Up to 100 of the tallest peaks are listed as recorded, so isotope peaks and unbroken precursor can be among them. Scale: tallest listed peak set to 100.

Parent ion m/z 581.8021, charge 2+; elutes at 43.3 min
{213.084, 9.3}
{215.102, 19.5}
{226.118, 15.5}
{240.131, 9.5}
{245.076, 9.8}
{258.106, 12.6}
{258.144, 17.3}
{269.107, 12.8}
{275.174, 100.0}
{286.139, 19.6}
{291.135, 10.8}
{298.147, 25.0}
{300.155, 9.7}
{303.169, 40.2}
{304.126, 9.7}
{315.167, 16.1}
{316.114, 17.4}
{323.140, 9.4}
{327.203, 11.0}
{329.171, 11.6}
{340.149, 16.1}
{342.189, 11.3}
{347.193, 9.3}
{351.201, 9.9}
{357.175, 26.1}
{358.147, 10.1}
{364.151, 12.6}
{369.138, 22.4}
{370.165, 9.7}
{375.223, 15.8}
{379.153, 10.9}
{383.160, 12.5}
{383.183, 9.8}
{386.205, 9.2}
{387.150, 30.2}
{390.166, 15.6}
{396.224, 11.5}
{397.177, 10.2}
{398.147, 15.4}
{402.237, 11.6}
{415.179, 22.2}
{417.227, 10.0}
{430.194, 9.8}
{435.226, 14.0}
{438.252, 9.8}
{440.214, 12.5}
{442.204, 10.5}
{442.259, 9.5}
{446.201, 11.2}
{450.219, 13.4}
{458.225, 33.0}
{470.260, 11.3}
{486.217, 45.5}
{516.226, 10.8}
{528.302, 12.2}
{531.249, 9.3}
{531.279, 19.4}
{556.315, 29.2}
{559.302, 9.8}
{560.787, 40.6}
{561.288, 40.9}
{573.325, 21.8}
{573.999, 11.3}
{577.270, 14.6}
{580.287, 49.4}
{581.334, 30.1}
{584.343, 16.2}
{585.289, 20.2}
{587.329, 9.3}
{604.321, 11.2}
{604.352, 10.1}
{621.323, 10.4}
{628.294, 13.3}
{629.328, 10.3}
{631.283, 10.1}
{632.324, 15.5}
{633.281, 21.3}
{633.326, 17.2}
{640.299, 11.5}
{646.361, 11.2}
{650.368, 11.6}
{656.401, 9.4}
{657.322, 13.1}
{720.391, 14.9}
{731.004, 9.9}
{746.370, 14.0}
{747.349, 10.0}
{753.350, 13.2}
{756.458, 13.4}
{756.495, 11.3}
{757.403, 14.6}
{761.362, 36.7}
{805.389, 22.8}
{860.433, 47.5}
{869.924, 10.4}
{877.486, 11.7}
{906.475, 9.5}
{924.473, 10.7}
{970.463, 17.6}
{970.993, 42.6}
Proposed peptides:
1. [Delta:H(2)C(2)]-LYVEAGEVEK: 0.80
Fragment ions:
mz,ion
375.223,y(3) +VEK
561.288,y(5) +GE
632.324,y(6) +A
761.362,y(7) +E
860.433,y(8) +V
303.169,b(2) +[Delta:H(2)C(2)]-LY
402.237,b(3) +V
531.279,b(4) +E
258.144,y(2)-H2O
275.174,a(2)
258.106,internal EAG
286.139,internal GEV
300.155,internal VEA
357.175,internal VEAG
387.150,internal EAGE
415.179,internal GEVE

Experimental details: The sample was taken from Arabidopsis thaliana. The sample: extract: IgG bead affinity purification, in-gel tryptic digest. Cleavage enzyme: trypsin. Data acquired on maXis.